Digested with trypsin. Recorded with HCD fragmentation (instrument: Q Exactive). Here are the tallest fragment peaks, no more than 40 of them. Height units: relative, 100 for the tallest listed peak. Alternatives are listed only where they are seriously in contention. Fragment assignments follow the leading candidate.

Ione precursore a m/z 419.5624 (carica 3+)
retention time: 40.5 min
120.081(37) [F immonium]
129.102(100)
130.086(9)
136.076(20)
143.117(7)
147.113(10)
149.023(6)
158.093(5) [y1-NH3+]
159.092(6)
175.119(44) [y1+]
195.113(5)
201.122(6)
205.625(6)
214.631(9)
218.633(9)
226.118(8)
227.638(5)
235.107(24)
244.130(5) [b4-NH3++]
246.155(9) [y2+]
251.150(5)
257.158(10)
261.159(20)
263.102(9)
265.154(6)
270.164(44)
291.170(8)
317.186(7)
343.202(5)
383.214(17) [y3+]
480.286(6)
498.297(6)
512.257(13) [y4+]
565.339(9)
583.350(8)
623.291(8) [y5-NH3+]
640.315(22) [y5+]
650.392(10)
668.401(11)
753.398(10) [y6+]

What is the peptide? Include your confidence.
IKDFIQEHAR
Reliability: 0.98

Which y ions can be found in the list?
y1, y2, y3, y4, y5 and y6.

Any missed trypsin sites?
Yes, 1; the enzyme did not cut after K2.

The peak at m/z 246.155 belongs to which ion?
It is y2+ at m/z 246.155: the last 2 residues (AR), charge 1+.